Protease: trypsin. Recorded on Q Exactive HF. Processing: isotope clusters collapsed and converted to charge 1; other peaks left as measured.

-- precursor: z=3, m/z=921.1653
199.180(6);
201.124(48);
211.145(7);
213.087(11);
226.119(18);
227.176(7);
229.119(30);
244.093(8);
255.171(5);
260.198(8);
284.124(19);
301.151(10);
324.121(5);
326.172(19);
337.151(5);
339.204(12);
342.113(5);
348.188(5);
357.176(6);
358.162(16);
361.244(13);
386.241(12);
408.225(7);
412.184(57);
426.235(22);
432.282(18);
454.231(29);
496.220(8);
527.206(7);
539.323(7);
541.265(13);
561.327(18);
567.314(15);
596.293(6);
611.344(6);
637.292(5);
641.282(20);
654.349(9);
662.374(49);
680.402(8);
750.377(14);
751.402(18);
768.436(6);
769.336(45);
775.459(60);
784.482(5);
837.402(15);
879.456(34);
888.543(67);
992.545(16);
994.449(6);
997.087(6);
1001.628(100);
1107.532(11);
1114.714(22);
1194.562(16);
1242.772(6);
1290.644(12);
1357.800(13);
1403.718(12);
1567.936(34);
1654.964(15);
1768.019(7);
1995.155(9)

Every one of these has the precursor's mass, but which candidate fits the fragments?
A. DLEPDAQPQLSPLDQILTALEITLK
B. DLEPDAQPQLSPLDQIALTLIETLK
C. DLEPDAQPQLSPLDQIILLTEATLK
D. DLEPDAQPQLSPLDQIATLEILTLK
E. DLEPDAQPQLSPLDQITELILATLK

Answer: C

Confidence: 99%
Assignments:
| m/z | ion |
|---|---|
| 1001.628 | y_9 |
| 888.543 | y_8 |
| 775.459 | y_7 |
| 412.184 | internal PDAQ |
| 662.374 | y_6 |
| 201.124 | a_2 |
| 769.336 | b_7 |
| 1567.936 | y_14 |
| 229.119 | b_2 |
| 454.231 | internal PLDQ |
| 1114.714 | y_10 |
| 426.235 | internal PQLS |
| 641.282 | b_6 |
| 326.172 | internal PLD |
| 284.124 | internal PDA |
| 561.327 | y_5 |
| 226.119 | internal QP |
| 432.282 | y_4 |
| 1194.562 | b_11 |
| 358.162 | b_3 |
| 567.314 | internal PLDQI |
| 1654.964 | y_15 |
| 361.244 | y_3 |
| 1357.800 | y_12 |
| 339.204 | internal PQL |
| 213.087 | internal PD |
| 1107.532 | b_10 |
| 680.402 | internal PLDQII |
| 260.198 | y_2 |
| 244.093 | internal DQ |
| 227.176 | internal II |
| 211.145 | internal PL |
| 997.087 | y_18++ |
| 357.176 | internal LDQ |
| 1242.772 | y_11 |
| 199.180 | internal II-CO |
| 994.449 | b_9 |
| 637.292 | internal PDAQPQ |